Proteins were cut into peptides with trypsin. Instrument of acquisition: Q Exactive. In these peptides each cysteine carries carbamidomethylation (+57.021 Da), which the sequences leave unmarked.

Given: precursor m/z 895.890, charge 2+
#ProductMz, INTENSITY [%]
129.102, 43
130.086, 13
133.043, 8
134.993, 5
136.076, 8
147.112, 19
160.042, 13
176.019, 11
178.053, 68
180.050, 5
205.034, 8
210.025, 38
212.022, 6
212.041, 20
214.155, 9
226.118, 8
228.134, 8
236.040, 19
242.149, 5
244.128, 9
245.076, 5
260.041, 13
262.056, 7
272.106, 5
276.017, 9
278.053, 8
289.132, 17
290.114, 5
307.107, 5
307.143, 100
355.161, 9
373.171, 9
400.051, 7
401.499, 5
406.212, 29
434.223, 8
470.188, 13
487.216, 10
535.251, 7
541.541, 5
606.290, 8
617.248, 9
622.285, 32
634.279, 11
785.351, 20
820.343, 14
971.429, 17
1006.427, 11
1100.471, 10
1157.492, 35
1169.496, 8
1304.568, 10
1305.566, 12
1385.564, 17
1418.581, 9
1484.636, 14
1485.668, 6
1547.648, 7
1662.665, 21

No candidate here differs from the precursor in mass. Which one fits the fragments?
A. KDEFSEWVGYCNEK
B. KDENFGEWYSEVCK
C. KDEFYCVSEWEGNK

Result: B, KDENFGEWYSEVCK. The matched b and y ions number 6 for A, 22 for B and 6 for C.

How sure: 0.99
Annotated peaks: 147.11: y(1) | 307.14: y(2) | 406.21: y(3) | 535.25: y(4) | 622.29: y(5) | 785.35: y(6) | 971.43: y(7) | 1100.47: y(8) | 1157.49: y(9) | 1304.57: y(10) | 1418.58: y(11) | 1547.65: y(12) | 1662.67: y(13) | 244.13: b(2) | 373.17: b(3) | 487.22: b(4) | 634.28: b(5) | 820.34: b(7) | 1006.43: b(8) | 1169.50: b(9) | 1385.56: b(11) | 1484.64: b(12) | 129.10: y(1)-H2O | 130.09: y(1)-NH3 | 289.13: y(2)-H2O | 290.11: y(2)-NH3 | 226.12: b(2)-H2O | 355.16: b(3)-H2O | 470.19: b(4)-NH3 | 617.25: b(5)-NH3 | 606.29: a(5) | 245.08: int(DE) | 133.04: Imm-C(cam) | 136.08: Imm-Y | 1305.57: y(10) isotope